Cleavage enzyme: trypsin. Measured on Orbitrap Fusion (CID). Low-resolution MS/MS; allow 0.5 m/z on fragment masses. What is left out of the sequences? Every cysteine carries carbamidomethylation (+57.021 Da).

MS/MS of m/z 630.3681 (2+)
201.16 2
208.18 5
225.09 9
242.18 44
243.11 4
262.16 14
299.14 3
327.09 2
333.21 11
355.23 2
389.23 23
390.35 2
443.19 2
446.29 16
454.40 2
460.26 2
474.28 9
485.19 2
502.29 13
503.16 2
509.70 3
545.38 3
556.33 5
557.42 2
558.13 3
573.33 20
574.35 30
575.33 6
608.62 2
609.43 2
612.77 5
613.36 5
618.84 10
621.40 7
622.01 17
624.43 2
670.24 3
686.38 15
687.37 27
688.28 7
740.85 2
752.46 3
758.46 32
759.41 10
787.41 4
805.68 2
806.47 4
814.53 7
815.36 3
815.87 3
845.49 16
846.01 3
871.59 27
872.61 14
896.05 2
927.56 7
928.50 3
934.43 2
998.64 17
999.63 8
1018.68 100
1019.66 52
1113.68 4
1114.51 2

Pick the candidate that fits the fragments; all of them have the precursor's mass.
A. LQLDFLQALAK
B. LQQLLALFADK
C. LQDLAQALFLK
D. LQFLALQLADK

Best fit: D

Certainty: 99%
Fragment assignments:
mz,ion
1018.68,y9
1019.66,y9 isotope
242.18,b2
758.46,y7
574.35,y5
871.59,y8
687.37,y6
389.23,b3
573.33,b5
998.64,b9
446.29,y4
686.38,b6
262.16,y2
872.61,y8 isotope
502.29,b4
333.21,y3
759.41,y7 isotope
474.28,a4
225.09,b2-NH3
999.63,b9 isotope
688.28,y6 isotope
814.53,b7
927.56,b8
621.40,precursor-H2O 2+
575.33,y5 isotope
1113.68,b10
928.50,b8 isotope
815.36,b7 isotope
545.38,a5
390.35,b3 isotope
503.16,b4 isotope
1114.51,b10 isotope